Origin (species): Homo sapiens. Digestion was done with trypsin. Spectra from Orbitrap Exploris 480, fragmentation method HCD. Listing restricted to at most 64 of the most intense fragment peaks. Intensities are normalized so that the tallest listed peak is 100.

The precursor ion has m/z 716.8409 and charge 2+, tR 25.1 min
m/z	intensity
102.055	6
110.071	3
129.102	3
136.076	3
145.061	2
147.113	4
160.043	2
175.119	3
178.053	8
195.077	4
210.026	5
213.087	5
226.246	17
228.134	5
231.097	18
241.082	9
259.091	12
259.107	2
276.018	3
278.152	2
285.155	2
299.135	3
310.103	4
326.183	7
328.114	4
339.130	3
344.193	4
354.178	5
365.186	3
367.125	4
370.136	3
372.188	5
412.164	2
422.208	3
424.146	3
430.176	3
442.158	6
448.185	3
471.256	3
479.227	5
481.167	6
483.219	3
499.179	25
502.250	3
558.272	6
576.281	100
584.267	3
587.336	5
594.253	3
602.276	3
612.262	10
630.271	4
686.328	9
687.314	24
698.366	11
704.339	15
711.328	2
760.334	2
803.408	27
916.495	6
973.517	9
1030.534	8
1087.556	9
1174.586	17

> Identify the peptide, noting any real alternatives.
1) EESGGGLVQPGGSMK [very strong]

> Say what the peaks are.
a1	102.055
y1-H2O	129.102
internal SG	145.061
y1	147.113
internal VQ	228.134
a2	231.097
b2-H2O	241.082
b2	259.091
y2	278.152
internal GGGL	285.155
internal PGGS	299.135
b3-H2O	328.114
y3	365.186
y4	422.208
internal PGGSM	430.176
b5-H2O	442.158
y5	479.227
b6-H2O	499.179
y6-H2O	558.272
y6	576.281
a7	602.276
b7-H2O	612.262
b7	630.271
y7-H2O	686.328
y7-NH3	687.314
y7	704.339
b8-H2O	711.328
y8	803.408
y9	916.495
y10	973.517
y11	1030.534
y12	1087.556
y13	1174.586

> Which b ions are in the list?
b2 and b7.

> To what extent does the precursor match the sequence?
The calculated value is m/z 716.8405, and the resulting error is +0.6 ppm.